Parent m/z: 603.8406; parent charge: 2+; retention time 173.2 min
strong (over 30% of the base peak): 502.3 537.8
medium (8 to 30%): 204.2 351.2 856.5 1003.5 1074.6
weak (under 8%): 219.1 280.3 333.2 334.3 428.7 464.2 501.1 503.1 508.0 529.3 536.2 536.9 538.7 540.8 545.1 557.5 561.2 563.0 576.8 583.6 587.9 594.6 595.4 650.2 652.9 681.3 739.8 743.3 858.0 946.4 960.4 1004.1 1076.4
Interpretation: [+229.1629]-IDVWLFAN
Match probability: 0.99
Mods: a TMT 6/10/11-plex tag on the N-terminus; Mass error: +1.6 ppm; Bonds covered: 5 of 7; Organism: Paratrimastix pyriformis; Termini: one end was not made by the enzyme; Stretches of unproven order: I1-V3
Fragment ions: 204.2 [y2 +AN], 351.2 [y3 +F], 464.2 [y4 +L], 650.2 [y5 +W], 557.5 [b3 +[+229.1629]-IDV], 743.3 [b4 +W], 856.5 [b5 +L], 1003.5 [b6 +F], 1074.6 [b7 +A], 333.2 [y3-H2O], 529.3 [a3]

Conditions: The sample was prepared from Paratrimastix pyriformis. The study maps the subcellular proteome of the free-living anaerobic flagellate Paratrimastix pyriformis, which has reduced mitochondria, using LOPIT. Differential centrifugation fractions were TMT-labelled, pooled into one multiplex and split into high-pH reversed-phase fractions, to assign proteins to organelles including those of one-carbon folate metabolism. Recorded for this sample: material: cells; tmt channels: differential centrifugation subcellular fractions (LOPIT). The sample was digested using trypsin. The measurements used Orbitrap Fusion as the mass spectrometer and CID for fragmentation. Fragment masses are of low resolution, good to about 0.5 m/z.